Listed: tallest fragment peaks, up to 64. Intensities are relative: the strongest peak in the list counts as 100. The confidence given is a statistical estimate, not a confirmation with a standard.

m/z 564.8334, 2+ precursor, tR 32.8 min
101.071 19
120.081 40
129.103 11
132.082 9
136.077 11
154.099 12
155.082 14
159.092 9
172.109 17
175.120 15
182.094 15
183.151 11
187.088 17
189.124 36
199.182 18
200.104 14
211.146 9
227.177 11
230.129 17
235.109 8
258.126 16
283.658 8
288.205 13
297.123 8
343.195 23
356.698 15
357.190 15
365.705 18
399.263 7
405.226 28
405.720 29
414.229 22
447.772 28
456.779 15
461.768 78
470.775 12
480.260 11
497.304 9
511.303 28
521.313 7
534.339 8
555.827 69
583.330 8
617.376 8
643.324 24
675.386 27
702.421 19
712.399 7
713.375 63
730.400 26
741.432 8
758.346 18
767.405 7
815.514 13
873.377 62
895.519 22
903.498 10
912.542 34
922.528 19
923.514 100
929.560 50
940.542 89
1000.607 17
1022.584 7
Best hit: QANLRFPLVA
P(correct): 99%
PTMs: none
Calculated mass: 1127.6451 Da
Precursor mass error: +6.3 ppm
Protein: ABC transporter ATP-binding protein (SAMN02745219_03426, A0A1M6MGD6)
Termini: one end was not made by the enzyme
Order not shown by the fragments: V9-A10
Ions assigned:
101.071 19 a1
120.081 40 imm(F)
129.103 11 unknown
132.082 9 unknown
136.077 11 unknown
154.099 12 unknown
155.082 14 unknown
159.092 9 unknown
172.109 17 a2
175.120 15 unknown
182.094 15 b2-H2O
183.151 11 int(PL-CO)
187.088 17 unknown
189.124 36 y2
199.182 18 unknown
200.104 14 b2
211.146 9 int(PL)
227.177 11 unknown
230.129 17 unknown
235.109 8 unknown
258.126 16 unknown
283.658 8 b5-NH3 2+
288.205 13 unknown
297.123 8 b3-NH3
343.195 23 unknown
356.698 15 b6-H2O 2+
357.190 15 b6-NH3 2+
365.705 18 b6 2+
399.263 7 y4
405.226 28 b7-H2O 2+
405.720 29 b7-NH3 2+
414.229 22 b7 2+
447.772 28 unknown
456.779 15 unknown
461.768 78 b8-H2O 2+
470.775 12 b8 2+
480.260 11 unknown
497.304 9 unknown
511.303 28 b9-H2O 2+
521.313 7 unknown
534.339 8 unknown
555.827 69 prec-H2O 2+
583.330 8 b5
617.376 8 unknown
643.324 24 unknown
675.386 27 unknown
702.421 19 y6
712.399 7 b6-H2O
713.375 63 b6-NH3
730.400 26 b6
741.432 8 unknown
758.346 18 unknown
767.405 7 unknown
815.514 13 y7
873.377 62 unknown
895.519 22 unknown
903.498 10 unknown
912.542 34 y8-NH3
922.528 19 b8-H2O
923.514 100 b8-NH3
929.560 50 y8
940.542 89 b8
1000.607 17 y9
1022.584 7 b9-NH3

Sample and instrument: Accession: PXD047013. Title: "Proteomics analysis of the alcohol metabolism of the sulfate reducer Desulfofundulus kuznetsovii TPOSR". Species sampled: Desulfofundulus sp. TPOSR. Experimental condition: strain: TPOSR (DSM 110707); genome: GCF_011393055.1; material: cells; treatment: lactate (20 mM) as electron donor; time: mid-exponential phase. The digest was prepared with trypsin. Instrument and fragmentation method: Orbitrap Exploris 480, HCD.